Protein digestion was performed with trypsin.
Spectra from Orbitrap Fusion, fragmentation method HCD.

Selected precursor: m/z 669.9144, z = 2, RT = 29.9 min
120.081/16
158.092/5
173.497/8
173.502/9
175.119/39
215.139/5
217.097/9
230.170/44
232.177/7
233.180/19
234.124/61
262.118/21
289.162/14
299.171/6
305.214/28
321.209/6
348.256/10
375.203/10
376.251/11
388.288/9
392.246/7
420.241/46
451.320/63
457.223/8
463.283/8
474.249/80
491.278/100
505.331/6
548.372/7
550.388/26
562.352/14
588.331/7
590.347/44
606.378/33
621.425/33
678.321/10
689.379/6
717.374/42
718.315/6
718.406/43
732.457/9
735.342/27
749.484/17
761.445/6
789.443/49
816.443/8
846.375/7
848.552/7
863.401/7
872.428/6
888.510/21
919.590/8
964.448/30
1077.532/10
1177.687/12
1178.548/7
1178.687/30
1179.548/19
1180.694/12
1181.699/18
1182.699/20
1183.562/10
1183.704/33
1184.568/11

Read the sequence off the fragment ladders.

Precursor m/z 669.9144, charge 2+, neutral mass 1337.814 Da.

Start at 19.018 (water plus a proton) and follow the y series from the C-terminus:
y1 451.320: +432.302 = K(+304.21)
y2 550.388: +99.068 = V
y3 621.425: +71.037 = A
y4 749.484: +128.059 = Q
y5 848.552: +99.068 = V
y6 919.590: +71.038 = A
Delta mass, final y ion to intact peptide (MH+): 419.23 = D with the terminal +304.21

b ladder, read from the N-terminal end, beginning with a proton (1.007):
b1 420.241: +419.234 = D with the terminal +304.21
b2 491.278: +71.037 = A
b3 590.347: +99.069 = V
b4 718.406: +128.059 = Q
b5 789.443: +71.037 = A
b6 888.510: +99.067 = V
Taking water and the last b ion from MH+ leaves 432.30 = K(+304.21)

The peptide [+304.2071]-DAVQAVK[+304.2071] is the match, with a theoretical mass of 1337.816 Da.

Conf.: 99%
Assignments: 451.32 is y1, 550.39 is y2, 621.43 is y3, 749.48 is y4, 848.55 is y5, 919.59 is y6, 420.24 is b1, 491.28 is b2, 590.35 is b3, 718.41 is b4, 789.44 is b5, 888.51 is b6, 732.46 is y4-NH3, 392.25 is a1, 463.28 is a2, 562.35 is a3, 761.45 is a5, 299.17 is int AVQ, 305.21 is whole tag